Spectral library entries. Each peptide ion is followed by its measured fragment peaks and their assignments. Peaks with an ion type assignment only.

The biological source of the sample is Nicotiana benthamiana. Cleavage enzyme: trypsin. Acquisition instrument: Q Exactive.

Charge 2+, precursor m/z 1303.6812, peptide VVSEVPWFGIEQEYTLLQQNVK
120.081: 9 imm. F
129.102: 11 y1-H2O
159.091: 9 imm. W
171.149: 25 a2
199.144: 47 b2
217.082: 42 int SE
256.144: 25 int PW-CO
268.166: 13 b3-H2O
284.139: 52 int PW
286.176: 14 b3
298.140: 19 int VSE-H2O
316.149: 67 int VSE
360.226: 11 y3
387.225: 16 a4
397.209: 48 b4-H2O
415.218: 100 b4
431.207: 25 int PWF
486.290: 20 a5
488.290: 15 y4
496.276: 11 b5-H2O
514.290: 16 b5
530.274: 10 int VPWF
601.315: 15 int PWFGI
616.341: 26 y5
729.429: 28 y6
730.352: 10 int PWFGIE
842.510: 16 y7
943.561: 16 y8
1047.038: 32 y17(2+)
1106.620: 20 y9
1235.655: 12 y10
1363.724: 17 y11
1492.773: 20 y12
1605.831: 10 y13
1662.876: 30 y14
1809.931: 12 y15
2093.077: 21 y17
Confidence: firm, 99%